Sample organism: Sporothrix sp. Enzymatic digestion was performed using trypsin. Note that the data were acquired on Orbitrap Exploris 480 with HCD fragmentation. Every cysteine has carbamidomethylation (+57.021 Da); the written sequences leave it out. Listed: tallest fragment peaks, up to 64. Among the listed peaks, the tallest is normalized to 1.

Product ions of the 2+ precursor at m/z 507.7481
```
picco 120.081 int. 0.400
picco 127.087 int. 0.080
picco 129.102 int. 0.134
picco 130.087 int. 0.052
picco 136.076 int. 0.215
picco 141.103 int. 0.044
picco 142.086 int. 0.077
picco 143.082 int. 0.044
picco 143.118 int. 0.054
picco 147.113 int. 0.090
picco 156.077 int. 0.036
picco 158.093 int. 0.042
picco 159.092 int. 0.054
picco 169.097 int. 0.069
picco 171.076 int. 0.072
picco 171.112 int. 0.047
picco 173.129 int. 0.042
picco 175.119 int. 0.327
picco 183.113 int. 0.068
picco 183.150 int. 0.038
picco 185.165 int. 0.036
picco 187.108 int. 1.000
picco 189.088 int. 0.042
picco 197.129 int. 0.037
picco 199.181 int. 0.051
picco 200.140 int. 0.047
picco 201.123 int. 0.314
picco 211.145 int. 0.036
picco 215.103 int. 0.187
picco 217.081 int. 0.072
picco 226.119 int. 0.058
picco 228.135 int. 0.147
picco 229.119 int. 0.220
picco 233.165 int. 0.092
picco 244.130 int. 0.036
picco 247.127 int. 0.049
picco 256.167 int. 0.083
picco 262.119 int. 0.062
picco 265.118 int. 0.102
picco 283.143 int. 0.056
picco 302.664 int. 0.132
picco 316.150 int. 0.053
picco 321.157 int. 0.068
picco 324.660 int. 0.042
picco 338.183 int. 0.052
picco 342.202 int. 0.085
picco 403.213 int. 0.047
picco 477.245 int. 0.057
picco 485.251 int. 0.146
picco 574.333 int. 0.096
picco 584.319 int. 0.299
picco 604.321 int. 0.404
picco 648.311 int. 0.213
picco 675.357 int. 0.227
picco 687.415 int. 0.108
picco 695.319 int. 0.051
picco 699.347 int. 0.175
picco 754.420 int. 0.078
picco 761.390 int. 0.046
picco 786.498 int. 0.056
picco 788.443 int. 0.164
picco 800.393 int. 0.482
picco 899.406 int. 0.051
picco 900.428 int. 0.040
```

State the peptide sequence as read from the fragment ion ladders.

The precursor ion at m/z 507.7481 carries charge 2+, so its neutral mass is 1013.482 Da.

Reading the y ions from the C-terminus, with water plus a proton (19.018) as the start:
y1 175.119: +156.101 = R
y2 338.183: +163.064 = Y
y3 485.251: +147.068 = F
y4 584.319: +99.068 = V
y5 699.347: +115.028 = D
y6 800.393: +101.046 = T
Delta mass, final y ion to intact peptide (MH+): 214.10 = tentatively D + V, order unknown

b ladder (N-terminus first), start = proton (1.007):
b2 215.103: +214.096 = tentatively D + V, order unknown
b3 316.150: +101.047 = T

Combined: [gap 214.096]TDVFYR. These steps give only the mass of each gap.

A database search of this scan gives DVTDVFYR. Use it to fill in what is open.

214.096: DV, 214.095 by calculation
Calculated mass 1013.482 Da; observed 1013.482 Da.

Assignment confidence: almost certain, 99%
Annotated peaks: 120.081 = imm F, 136.076 = imm Y, 158.093 = y1-NH3+, 173.129 = int. VT-CO, 175.119 = y1+, 183.113 = int. VT-H2O, 187.108 = a2+, 189.088 = int. TD-CO, 201.123 = int. VT, 215.103 = b2+, 217.081 = int. TD, 316.150 = b3+, 321.157 = y2-NH3+, 338.183 = y2+, 485.251 = y3+, 584.319 = y4+, 699.347 = y5+, 800.393 = y6+